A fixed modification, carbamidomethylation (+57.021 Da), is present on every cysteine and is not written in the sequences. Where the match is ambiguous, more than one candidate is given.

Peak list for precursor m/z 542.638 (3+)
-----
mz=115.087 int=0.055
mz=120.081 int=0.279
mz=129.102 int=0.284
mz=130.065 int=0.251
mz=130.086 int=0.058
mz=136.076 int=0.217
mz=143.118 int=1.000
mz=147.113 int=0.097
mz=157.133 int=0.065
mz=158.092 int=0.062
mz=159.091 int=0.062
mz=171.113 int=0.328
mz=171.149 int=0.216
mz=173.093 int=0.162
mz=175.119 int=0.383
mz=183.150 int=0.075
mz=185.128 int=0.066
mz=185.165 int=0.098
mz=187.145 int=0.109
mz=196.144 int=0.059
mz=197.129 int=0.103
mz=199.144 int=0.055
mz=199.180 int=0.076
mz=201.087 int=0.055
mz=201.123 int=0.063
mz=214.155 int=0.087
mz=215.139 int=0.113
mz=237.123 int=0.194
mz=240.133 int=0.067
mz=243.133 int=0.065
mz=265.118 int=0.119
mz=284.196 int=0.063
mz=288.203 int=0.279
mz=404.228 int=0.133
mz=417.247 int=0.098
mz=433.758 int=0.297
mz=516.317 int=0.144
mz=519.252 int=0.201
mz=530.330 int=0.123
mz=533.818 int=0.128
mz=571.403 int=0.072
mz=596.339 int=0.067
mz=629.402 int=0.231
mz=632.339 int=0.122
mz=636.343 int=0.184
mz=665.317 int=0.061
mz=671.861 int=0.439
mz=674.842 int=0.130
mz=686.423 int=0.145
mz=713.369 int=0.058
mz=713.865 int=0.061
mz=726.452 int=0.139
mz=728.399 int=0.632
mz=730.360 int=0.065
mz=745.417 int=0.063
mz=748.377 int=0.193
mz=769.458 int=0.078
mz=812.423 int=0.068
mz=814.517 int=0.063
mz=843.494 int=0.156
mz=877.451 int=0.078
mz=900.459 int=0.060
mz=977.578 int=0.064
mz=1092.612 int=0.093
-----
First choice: GITYVDYKDVALLR [highly likely]
PTMs: none
Chemical formula: C75H120N18O22
Monoisotopic mass: 1624.8825 Da
Intensity explained: 37%
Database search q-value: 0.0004
Taxon: Frankia alni
Measured neutral mass: 1624.892 Da
Fragment annotation: 143.118 is a2; 728.399 is y12++; 175.119 is y1; 171.113 is b2; 288.203 is y2; 136.076 is imm(Y); 519.252 is b9-H2O++; 686.423 is y6; 1092.612 is y9; 571.403 is y5; 596.339 is y10++; 977.578 is y8; 814.517 is y7; 158.092 is y1-NH3
Probably mixed in: GLLAMREEPLVELR (3+, m/z 542.64): 284.196 is b3; 417.247 is y3; 516.317 is y4; 629.402 is y5; 726.452 is y6; 900.459 is b8

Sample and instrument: organism=Frankia alni ACN14a. Recorded for this sample: strain: ACN14a. Digestion protease: trypsin. The data come from Q Exactive.